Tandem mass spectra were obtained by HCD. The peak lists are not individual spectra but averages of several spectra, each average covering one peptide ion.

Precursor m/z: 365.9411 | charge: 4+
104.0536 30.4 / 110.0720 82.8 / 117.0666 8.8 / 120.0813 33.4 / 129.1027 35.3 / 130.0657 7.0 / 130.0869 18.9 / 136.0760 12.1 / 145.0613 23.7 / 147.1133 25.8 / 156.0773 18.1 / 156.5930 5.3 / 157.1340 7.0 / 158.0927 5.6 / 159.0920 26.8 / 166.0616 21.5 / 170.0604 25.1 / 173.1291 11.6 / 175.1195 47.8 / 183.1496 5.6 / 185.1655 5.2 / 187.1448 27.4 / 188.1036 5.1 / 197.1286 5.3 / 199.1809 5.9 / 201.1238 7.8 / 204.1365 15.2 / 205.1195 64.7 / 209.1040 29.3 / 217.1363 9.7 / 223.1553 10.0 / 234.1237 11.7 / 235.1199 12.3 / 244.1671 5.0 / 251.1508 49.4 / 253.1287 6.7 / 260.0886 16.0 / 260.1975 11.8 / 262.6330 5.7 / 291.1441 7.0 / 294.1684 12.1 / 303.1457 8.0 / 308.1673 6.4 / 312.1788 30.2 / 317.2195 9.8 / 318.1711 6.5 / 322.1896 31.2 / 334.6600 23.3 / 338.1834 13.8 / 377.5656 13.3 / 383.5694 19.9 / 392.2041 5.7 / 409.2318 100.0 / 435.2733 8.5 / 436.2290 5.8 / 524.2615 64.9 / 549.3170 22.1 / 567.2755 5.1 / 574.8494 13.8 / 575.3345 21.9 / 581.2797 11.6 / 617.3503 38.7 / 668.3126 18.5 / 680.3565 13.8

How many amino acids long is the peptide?
Its length is 13 residues.

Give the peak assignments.
y1 175.12 | y2 312.18 | y2++ 156.59 | y3 409.23 | y3++ 205.12 | y4 524.26 | y4++ 262.63 | y5 581.28 | y5++ 291.14 | y6 668.31 | y6++ 334.66 | b2 251.15 | b3 322.19 | b4 435.27 | b5 549.32 | b6 680.36 | y1-NH3 158.09 | y2-H2O 294.17 | y3-NH3 392.20 | a2 223.16 | internal SG-CO 117.07 | internal SG 145.06 | internal LS-CO 173.13 | internal LS 201.12 | internal HA 209.10 | internal PH 235.12 | internal SGD 260.09 | internal HALN 436.23 | M immonium 104.05 | H immonium 110.07

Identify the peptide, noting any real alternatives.
LHALNMLSGDPHR - very strong, 99%

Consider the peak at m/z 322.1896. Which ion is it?
The identity of the m/z 322.1896 peak is b3: the first 3 residues (LHA), charge 1+.

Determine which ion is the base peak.
The ion at m/z 409.2318 is y3, corresponding to the last 3 residues (PHR), charge 1+.

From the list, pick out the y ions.
y1, y2, y3, y4, y5 and y6.

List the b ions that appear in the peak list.
b2, b3, b4, b5 and b6.